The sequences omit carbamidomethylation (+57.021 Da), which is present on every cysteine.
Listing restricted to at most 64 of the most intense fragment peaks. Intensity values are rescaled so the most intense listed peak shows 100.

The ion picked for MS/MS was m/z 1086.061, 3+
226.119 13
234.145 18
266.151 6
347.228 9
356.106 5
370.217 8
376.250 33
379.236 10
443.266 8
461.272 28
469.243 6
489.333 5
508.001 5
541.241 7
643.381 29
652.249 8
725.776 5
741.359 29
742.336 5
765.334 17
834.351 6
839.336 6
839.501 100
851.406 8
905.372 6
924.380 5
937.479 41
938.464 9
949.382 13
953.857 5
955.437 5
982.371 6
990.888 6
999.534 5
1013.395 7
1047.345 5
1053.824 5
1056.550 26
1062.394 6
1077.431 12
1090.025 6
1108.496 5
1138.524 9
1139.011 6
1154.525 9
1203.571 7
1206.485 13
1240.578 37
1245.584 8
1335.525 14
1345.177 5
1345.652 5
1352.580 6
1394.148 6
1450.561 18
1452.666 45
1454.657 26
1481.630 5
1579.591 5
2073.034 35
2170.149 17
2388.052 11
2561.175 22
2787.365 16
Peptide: NVRS(ph)DIS(ph)DQEEDEES(ph)EGCPVS(ph)INLSK (0.98)
Mods: phosphorylation on S4, phosphorylation on S7, phosphorylation on S15 and phosphorylation on S21
Chemical formula: C117H194N34O64P4S
Calculated mass: 3255.1642 Da
Cleavages seen: 12 of 25
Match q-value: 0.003
Protein match: Pericentriolar material 1 protein (PCM1, Q15154)
Measured neutral mass: 3255.161 Da
Ions assigned: y2 (234.15); y3 (347.23); b3 (370.22); y4-H2O (443.27); y4 (461.27); y8++ (469.24); y6-H3PO4 (643.38); b5 (652.25); y12++ (725.78); y6 (741.36); b6 (765.33); b7-H3PO4 (834.35); y8-H3PO4 (839.50); y8 (937.48); b8-H3PO4 (949.38); y9-H3PO4 (999.53); b8 (1047.35); y10-H3PO4 (1056.55); b9-H3PO4 (1077.43); y10 (1154.53); b10-H3PO4 (1206.49); b11-H3PO4 (1335.53); y12-H3PO4 (1352.58); y12 (1450.56); y13-H3PO4 (1481.63); y13 (1579.59)

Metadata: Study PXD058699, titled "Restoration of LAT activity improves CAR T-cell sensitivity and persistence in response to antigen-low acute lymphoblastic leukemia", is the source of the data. This one is from Homo sapiens. The digesting enzyme was trypsin. Which instrument? Q Exactive HF-X. Fragment m/z values are singly charged equivalents where a charge could be assigned, and as recorded otherwise.